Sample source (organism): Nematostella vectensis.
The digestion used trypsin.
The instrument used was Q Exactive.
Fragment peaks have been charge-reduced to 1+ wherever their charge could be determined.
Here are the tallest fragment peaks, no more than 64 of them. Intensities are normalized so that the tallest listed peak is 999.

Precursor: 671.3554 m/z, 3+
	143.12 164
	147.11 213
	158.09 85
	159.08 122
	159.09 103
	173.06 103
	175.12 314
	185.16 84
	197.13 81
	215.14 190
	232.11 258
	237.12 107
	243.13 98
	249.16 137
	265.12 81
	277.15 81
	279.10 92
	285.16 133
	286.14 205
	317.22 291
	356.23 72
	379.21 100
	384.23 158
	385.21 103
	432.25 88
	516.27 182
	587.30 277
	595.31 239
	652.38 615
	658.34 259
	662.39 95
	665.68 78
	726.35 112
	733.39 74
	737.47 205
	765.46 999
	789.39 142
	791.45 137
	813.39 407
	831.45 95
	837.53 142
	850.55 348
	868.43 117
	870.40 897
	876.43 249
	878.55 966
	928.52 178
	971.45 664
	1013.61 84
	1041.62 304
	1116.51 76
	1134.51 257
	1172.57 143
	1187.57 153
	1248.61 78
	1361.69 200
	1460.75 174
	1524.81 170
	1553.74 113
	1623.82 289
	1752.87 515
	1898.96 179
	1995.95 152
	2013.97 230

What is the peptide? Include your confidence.
IPLRGDLLYTGSMYDGLK
Estimated probability: 99%

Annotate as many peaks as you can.
y1 (147.11); int TG (159.08); int GD (173.06); int YT-28 (237.12); int LY-28 (249.16); int YT (265.12); int LY (277.15); int YD (279.10); int GDL (286.14); y3 (317.22); y4 (432.25); y5 (595.31); b6 (652.38); precursor-17(3+) (665.68); y6 (726.35); a7 (737.47); b7 (765.46); y7 (813.39); a8 (850.55); b16-17(2+) (868.43); y8 (870.40); b8 (878.55); y9 (971.45); b9 (1041.62); y10-18 (1116.51); y10 (1134.51); b16 (1752.87); y17 (1898.96)

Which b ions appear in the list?
b6, b7, b8, b9 and b16.

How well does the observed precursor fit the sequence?
A theoretical m/z of 671.3556 puts the error at -0.2 ppm.

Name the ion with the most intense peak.
The ion b7 gives the peak at m/z 765.46; it corresponds to the first 7 residues (IPLRGDL), charge 1+.

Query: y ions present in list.
y1, y3, y4, y5, y6, y7, y8, y9, y10 and y17.